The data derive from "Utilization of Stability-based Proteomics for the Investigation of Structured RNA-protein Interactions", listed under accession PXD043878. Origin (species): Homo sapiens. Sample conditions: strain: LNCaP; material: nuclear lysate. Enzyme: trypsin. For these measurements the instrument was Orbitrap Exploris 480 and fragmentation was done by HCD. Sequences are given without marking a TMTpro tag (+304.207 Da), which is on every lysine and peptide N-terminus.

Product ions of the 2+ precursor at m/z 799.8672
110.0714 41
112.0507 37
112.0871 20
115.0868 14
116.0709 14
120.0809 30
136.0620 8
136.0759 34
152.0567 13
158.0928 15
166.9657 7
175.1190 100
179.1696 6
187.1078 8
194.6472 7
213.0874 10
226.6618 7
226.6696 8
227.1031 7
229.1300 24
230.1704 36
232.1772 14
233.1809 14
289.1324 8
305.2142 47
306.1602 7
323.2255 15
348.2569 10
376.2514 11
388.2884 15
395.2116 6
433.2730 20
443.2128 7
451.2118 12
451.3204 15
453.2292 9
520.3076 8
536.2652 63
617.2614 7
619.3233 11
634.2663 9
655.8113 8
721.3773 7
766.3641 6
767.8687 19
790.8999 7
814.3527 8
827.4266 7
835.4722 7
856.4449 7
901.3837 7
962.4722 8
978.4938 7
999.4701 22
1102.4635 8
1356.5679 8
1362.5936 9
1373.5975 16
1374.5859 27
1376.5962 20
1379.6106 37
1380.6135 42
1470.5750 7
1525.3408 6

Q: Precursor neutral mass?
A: M = (m/z − 1.00728) × 2 = 1597.720 Da.

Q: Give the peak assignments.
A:
175.1190	y1 +R
306.1602	y2 +M
453.2292	y3 +F
433.2730	b1 +Q
520.3076	b2 +S
721.3773	b4 +NS
999.4701	b6 +YD
158.0928	y1-NH3
289.1324	y2-NH3
536.2652	y4-CH4SO
814.3527	y6-CH4SO
901.3837	y7-CH4SO
1102.4635	y9-CH4SO
767.8687	precursor-CH4SO 2+
112.0871	imm. R-NH3
120.0809	imm. F
136.0759	imm. Y
305.2142	cleaved tag

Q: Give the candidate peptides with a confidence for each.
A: QSNSYDM[+15.9949]FMR [very strong]

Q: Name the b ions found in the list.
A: b1, b2, b4 and b6.

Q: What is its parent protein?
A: Aspartate--tRNA ligase, cytoplasmic (DARS1, P14868), residues 412 to 421.

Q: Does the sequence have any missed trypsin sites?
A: No missed cleavages.